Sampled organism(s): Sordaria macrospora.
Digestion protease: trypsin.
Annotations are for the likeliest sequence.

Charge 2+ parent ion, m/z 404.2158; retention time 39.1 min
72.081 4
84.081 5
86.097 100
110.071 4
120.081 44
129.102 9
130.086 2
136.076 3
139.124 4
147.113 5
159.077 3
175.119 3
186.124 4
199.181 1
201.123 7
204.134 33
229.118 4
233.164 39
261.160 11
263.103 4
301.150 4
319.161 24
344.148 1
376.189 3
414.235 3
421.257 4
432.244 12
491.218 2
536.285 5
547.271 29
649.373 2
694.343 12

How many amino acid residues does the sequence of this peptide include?
The peptide has 7 residues.

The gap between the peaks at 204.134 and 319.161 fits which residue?
The gap is 115.027, which matches aspartate (D), residue mass 115.027.

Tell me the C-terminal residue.
Lysine, symbol K.

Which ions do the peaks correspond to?
mz,ion
147.113,y1
204.134,y2
319.161,y3
432.244,y4
547.271,y5
694.343,y6
261.160,b2
376.189,b3
129.102,y1-H2O
130.086,y1-NH3
186.124,y2-H2O
301.150,y3-H2O
414.235,y4-H2O
233.164,a2
201.123,internal DI-CO
229.118,internal DI
263.103,internal FD
344.148,internal DID
84.081,imm K-NH3
86.097,imm L/I
120.081,imm F

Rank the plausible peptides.
LFDIDGK, 0.99

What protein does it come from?
Calmodulin (SMACR_00692, A0A8S8ZWS0), residues 120 to 126.

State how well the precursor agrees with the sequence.
The error is -0.5 ppm relative to the theoretical m/z of 404.2160.